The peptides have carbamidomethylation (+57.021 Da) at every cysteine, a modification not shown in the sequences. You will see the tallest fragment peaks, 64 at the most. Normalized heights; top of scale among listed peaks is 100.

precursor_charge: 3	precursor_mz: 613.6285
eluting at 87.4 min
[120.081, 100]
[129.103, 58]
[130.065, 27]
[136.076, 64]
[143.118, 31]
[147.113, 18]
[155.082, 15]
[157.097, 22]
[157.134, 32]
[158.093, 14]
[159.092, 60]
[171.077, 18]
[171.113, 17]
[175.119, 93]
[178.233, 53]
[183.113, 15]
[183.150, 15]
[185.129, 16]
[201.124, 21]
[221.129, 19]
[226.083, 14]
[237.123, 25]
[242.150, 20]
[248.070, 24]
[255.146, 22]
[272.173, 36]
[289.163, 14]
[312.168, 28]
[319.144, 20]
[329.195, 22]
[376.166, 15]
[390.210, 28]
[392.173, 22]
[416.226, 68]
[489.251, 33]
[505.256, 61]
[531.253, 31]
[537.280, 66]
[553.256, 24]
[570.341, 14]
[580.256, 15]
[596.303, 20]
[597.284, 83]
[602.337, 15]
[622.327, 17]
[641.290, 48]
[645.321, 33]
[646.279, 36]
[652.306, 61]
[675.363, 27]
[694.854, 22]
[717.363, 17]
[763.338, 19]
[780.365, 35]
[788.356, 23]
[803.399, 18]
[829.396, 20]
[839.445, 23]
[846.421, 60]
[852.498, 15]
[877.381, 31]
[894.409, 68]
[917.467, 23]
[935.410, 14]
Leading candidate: M(+15.99)K(+43.01)GLIDEVNQDFTNR (uncertain) / (+43.01)-M(+15.99)KGLIDEVNQDFTNR (uncertain)
These differ only in where the modification sits.
Observed mass: 1837.864 Da
Assignments (top candidate): 175.119 = y1, 289.163 = y2, 390.210 = y3, 537.280 = y4, 652.306 = y5, 780.365 = y6, 894.409 = y7, 846.421 = y14^2+, 319.144 = b2, 376.166 = b3, 489.251 = b4, 602.337 = b5, 717.363 = b6, 158.093 = y1-NH3, 763.338 = y6-NH3, 877.381 = y7-NH3, 553.256 = y9-NH3^2+, 255.146 = b2-CH4SO, 312.168 = b3-CH4SO, 120.081 = imm F

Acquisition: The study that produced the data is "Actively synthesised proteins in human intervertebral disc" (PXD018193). Species: Homo sapiens. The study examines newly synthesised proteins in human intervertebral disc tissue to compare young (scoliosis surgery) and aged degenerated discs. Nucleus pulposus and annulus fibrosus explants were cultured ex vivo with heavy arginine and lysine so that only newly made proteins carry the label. Recorded for this sample: material: nucleus pulposus; treatment: ex vivo explant culture with heavy arginine and lysine in hypoxia (1% oxygen); time: 7 days; medium: arginine- and lysine-free alpha-MEM with 10% dialysed FBS, Arg6 and Lys4. Digested with trypsin. Instrument used: Orbitrap Fusion Lumos. Fragmentation used: HCD.